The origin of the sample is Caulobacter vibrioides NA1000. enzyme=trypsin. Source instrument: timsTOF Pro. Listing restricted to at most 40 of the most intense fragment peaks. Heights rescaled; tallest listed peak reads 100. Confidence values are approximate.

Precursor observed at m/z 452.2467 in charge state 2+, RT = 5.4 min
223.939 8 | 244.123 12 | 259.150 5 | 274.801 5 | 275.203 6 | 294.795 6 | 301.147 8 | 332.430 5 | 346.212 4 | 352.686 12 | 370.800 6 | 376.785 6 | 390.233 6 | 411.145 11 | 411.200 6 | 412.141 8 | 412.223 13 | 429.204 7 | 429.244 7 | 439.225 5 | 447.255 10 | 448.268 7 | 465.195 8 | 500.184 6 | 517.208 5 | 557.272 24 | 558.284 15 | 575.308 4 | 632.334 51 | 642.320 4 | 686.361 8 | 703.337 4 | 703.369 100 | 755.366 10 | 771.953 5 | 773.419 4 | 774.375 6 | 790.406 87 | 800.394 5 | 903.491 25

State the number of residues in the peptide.
Number of residues: 9.

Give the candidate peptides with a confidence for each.
LSAGQGDKK, confident, 99%

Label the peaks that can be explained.
ion	m/z
y2	275.203
y3	390.233
y4	447.255
y5	575.308
y6	632.334
y7	703.369
y8	790.406
y4-H2O	429.244
y5-NH3	558.284
b5-H2O	439.225
precursor	903.491
GDK internal	301.147
QGDK internal	429.204

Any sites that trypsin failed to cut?
1, on the C-terminal side of K8.

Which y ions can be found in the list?
y2, y3, y4, y5, y6, y7 and y8.